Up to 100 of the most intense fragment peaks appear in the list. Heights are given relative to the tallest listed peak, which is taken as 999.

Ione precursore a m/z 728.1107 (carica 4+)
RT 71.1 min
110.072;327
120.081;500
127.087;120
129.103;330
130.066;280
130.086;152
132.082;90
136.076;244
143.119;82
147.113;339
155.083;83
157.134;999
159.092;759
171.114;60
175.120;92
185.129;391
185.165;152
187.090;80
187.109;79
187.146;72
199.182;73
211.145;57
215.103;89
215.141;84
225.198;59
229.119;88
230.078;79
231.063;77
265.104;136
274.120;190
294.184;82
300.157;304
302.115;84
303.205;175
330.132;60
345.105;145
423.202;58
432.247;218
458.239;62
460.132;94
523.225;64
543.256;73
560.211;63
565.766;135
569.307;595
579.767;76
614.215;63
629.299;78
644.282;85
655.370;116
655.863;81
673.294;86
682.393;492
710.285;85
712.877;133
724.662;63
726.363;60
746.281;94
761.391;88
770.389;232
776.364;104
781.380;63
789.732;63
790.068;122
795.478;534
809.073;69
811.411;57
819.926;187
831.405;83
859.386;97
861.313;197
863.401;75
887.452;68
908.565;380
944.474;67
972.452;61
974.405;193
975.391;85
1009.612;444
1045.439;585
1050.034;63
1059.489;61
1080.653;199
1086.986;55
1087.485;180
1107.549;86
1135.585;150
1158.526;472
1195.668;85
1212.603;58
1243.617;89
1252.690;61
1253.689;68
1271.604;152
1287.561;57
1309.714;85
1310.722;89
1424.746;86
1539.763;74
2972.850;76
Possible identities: {"ALDWGPGGGPDLIVDDGGDATLLIHEGVK plus a sodium ion in place of a proton (+21.982 Da), site not determined": "90%"}
Observed mass: 2908.414 Da
Fragment assignments: a2 = 157.134, imm(W) = 159.092, y5 = 569.307, b11 = 1045.439, y7 = 795.478, y6 = 682.393, b12 = 1158.526, y9 = 1009.612, b2 = 185.129, y8 = 908.565, y1 = 147.113, y1-H2O = 129.103, imm(H) = 110.072, b3 = 300.157, y15++ = 770.389, y4 = 432.247, y10 = 1080.653, int DW-CO = 274.120, y16++ = 819.926, y3 = 303.205, y1-NH3 = 130.086, b13 = 1271.604, y23++ = 1135.585, int DDGG = 345.105, y14++ = 712.877, y24+++ 13C = 790.068, int GP-CO = 127.087, y13++ = 655.370, y13 13C = 1310.722, a13 = 1243.617, int VD = 215.103, y15-H2O++ = 761.391, int LD = 229.119, y14 = 1424.746, y11 = 1195.668, y13 = 1309.714, int TL = 215.141, int DW = 302.115, int GP = 155.083, int VD-CO = 187.109, int DGG = 230.078, int DD = 231.063, y15 = 1539.763, b5 = 543.256, int TL-CO = 187.146, y12 13C = 1253.689, y20++ = 1050.034, y24+++ = 789.732, y12 = 1252.690, int VDD = 330.132, y25++ = 1212.603, int HEGV = 423.202, y16-NH3++ = 811.411

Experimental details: The protease here was trypsin. MS2 fragmentation method: HCD.